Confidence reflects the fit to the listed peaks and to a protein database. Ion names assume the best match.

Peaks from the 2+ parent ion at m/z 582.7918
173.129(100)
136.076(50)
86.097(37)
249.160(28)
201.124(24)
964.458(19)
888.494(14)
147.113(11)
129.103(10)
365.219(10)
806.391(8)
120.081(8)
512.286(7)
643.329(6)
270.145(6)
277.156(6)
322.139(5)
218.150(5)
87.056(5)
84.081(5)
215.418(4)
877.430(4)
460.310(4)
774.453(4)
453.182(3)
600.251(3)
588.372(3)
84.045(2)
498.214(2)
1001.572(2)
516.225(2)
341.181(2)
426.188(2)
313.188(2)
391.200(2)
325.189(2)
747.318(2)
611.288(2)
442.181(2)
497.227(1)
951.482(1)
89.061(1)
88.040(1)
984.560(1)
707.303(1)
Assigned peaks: 147.113 y1; 218.150 y2; 365.219 y3; 512.286 y4; 643.329 y5; 806.391 y6; 877.430 y7; 964.458 y8; 201.124 b2; 129.103 y1-H2O; 270.145 b3-H2O; 341.181 b4-H2O; 173.129 a2; 322.139 int. SAY; 426.188 int. MFF; 442.181 int. YMF; 453.182 int. SAYM; 84.081 imm(K-NH3); 86.097 imm(L/I); 120.081 imm(F); 136.076 imm(Y)
Candidates, best first:
- SLSAYMFFAK	0.99
Modifications: none
Chemical formula: C56H81N11O14S
Calculated mass: 1163.5685 Da
Error: +0.5 ppm
Share of listed intensity explained: 77%
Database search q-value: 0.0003
Protein match: High mobility group protein B1 (PF3D7_1202900, Q8I616)
Position in protein: 24-33
Residues whose order the peaks leave open: S1-L2

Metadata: Species: Plasmodium falciparum 3D7. Recorded for this sample: strain: 3D7. Digestion was done with trypsin. Precursors were fragmented using HCD; instrument: Q Exactive HF-X.